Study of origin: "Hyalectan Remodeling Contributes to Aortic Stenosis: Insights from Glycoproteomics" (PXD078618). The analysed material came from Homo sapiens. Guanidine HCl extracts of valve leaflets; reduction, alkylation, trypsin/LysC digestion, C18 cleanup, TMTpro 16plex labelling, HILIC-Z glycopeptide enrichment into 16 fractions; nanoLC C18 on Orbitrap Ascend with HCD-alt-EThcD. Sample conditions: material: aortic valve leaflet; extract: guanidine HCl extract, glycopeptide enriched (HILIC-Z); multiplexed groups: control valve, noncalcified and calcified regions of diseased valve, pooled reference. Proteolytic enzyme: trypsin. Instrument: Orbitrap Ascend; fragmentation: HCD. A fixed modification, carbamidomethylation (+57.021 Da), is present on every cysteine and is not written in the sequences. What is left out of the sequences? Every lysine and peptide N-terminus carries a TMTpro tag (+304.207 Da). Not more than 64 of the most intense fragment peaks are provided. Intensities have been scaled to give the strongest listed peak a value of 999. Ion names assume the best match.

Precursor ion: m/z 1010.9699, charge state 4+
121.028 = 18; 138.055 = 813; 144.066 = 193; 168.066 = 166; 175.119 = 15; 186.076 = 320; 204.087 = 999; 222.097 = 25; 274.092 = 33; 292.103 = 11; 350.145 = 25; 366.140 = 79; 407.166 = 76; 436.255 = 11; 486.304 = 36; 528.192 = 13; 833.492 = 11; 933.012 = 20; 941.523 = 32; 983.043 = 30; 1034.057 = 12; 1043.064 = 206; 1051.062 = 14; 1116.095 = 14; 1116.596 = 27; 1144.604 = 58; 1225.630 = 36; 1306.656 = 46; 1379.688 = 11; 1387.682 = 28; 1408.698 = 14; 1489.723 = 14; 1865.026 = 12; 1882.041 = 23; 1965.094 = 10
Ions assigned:
- 175.12: y1
- 486.30: y4
- 833.49: y7
- 436.26: b1
- 138.06: oxonium HexNAc fragment
- 144.07: oxonium HexNAc fragment
- 168.07: oxonium HexNAc-2H2O
- 186.08: oxonium HexNAc-H2O
- 204.09: oxonium HexNAc
- 366.14: oxonium HexHexNAc
- 528.19: oxonium Hex2HexNAc
- 941.52: Y0(2+)
- 1043.06: Y1(2+)
- 1116.10: Y1+Fuc(2+)
- 1144.60: Y2(2+)
- 1225.63: Y3(2+)
- 1306.66: Y4(2+)
- 1387.68: Y5(2+)
- 1882.04: Y0
- 1116.60: Y1+Fuc(2+)+i
Candidate peptides:
#1 MIENGSLSFLPTLR carrying about 2159 Da of N-glycan of unsettled composition (probable)
Neutral mass: 4039.850 Da